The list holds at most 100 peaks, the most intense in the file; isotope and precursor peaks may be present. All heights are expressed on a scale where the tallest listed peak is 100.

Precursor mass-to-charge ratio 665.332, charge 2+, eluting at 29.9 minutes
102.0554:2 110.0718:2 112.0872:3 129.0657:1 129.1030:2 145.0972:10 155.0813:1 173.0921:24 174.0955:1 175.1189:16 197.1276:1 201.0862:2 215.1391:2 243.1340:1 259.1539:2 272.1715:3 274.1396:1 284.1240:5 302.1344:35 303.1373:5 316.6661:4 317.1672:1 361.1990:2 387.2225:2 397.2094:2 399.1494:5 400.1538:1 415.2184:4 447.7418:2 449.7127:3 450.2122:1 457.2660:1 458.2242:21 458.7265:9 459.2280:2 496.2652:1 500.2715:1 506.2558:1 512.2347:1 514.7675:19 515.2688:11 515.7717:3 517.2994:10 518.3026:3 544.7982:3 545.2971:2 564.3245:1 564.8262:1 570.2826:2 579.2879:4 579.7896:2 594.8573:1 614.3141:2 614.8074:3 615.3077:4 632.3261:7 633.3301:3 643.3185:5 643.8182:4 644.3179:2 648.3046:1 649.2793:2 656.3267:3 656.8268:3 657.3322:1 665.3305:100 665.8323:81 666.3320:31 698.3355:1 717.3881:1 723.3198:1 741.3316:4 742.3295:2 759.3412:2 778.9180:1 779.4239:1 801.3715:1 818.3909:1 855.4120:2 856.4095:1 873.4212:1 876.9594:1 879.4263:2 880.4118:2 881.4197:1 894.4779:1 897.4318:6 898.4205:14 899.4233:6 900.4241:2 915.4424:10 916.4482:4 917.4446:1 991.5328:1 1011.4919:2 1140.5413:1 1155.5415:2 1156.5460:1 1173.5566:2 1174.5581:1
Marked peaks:
y1 +R	175.1189
y3 +WR	517.2994
y4 +D	632.3261
y6 +AD	818.3909
y7 +P	915.4424
y7^2+	458.2242
y8^2+ +L	514.7675
y9^2+ +E	579.2879
y10^2+ +A	614.8074
b2 +TA	173.0921
b3 +E	302.1344
b4 +L	415.2184
b7 +PAD	698.3355
b10 +DWR	1155.5415
y3-NH3	500.2715
y4-H2O	614.3141
y6-NH3	801.3715
y7-H2O	897.4318
y7-NH3	898.4205
y7-NH3^2+	449.7127
y8-NH3	1011.4919
y8-NH3^2+	506.2558
y9-NH3	1140.5413
y9-H2O^2+	570.2826
b2-H2O	155.0813
b3-H2O	284.1240
b4-H2O	397.2094
a2	145.0972
a3	274.1396
a4	387.2225
precursor-H2O^2+	656.3267
precursor^2+	665.3305
int AE	201.0862
int EL-CO	215.1391
int EL	243.1340
int PADD	399.1494
int PADDWR	741.3316
Imm-E	102.0554
Imm-R-NH3	112.0872
b2 isotope	174.0955
b3 isotope	303.1373
int PADD isotope	400.1538
y7-NH3^2+ isotope	450.2122
y7^2+ isotope	458.7265
y7^2+ 2nd isotope	459.2280
y8^2+ isotope	515.2688
y8^2+ 2nd isotope	515.7717
y3 isotope	518.3026
y9^2+ isotope	579.7896
y10^2+ isotope	615.3077
y4 isotope	633.3301
precursor-H2O^2+ isotope	656.8268
precursor-H2O^2+ 2nd isotope	657.3322
precursor^2+ isotope	665.8323
precursor^2+ 2nd isotope	666.3320
int PADDWR isotope	742.3295
y7-NH3 isotope	899.4233
y7-NH3 2nd isotope	900.4241
y7 isotope	916.4482
y7 2nd isotope	917.4446
b10 isotope	1156.5460
Sequence: TAELPADDWRR
P(correct): 99%
Monoisotopic mass: 1328.6473 Da
Matched intensity: 88%
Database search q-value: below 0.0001
Protein match: Aldo/keto reductase (FRAAL0602, Q0RT27)
Protein positions: 219-229

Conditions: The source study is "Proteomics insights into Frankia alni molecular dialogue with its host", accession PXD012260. Organism: Frankia alni ACN14a. Experimental condition: strain: ACN14a. Digestion was done with trypsin. The experiment used Q Exactive as its mass spectrometer.